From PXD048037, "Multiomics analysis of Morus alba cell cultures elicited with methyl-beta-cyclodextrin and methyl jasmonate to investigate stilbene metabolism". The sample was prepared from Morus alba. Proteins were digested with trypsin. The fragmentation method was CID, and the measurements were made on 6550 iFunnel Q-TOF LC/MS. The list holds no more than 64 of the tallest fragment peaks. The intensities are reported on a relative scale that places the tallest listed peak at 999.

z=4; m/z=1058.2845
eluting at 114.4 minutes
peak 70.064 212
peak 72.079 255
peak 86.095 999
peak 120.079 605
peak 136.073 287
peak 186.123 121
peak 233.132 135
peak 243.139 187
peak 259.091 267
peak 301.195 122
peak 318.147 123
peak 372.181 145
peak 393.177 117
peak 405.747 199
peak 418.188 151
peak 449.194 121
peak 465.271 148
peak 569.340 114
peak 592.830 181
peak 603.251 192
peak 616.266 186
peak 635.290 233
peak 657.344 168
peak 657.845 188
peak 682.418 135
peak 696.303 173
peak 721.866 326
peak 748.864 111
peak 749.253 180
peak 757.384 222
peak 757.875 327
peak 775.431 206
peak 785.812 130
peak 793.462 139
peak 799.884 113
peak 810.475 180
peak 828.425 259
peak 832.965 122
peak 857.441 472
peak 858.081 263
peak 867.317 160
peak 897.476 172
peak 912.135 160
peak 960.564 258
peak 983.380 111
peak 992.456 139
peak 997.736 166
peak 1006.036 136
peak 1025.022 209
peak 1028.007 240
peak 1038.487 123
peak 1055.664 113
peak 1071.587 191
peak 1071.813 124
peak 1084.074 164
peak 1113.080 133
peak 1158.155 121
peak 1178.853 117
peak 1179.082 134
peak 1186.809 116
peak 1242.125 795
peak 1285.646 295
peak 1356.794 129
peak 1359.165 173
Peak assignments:
960.564  y10
832.965  y16++
1242.125  y23++
828.425  y23+++
1285.646  y24++ +S
857.441  y24+++
1359.165  y25++ +F
569.340  b5
682.418  b6 +I
810.475  b7 +Q
405.747  b7++
592.830  b10++ +TC[+57.0215]L
657.344  b11++ +E
721.866  b12++ +E
757.384  b13++ +A
793.462  b7-NH3
748.864  b13-NH3++
186.123  GK internal
259.091  EE internal
318.147  PYG internal
70.064  immonium P
72.079  immonium V
86.095  immonium L/I
120.079  immonium F
136.073  immonium Y
657.845  b11++ iso1
Call: [+43.0058]-LIGKNIQTC[+57.0215]LEEAFSPYGISDWNSVFWAPHPGGAAIIK - long shot, 25% or LIGK[+43.0058]NIQTC[+57.0215]LEEAFSPYGISDWNSVFWAPHPGGAAIIK - long shot, 5%
Measured neutral mass: 4229.109 Da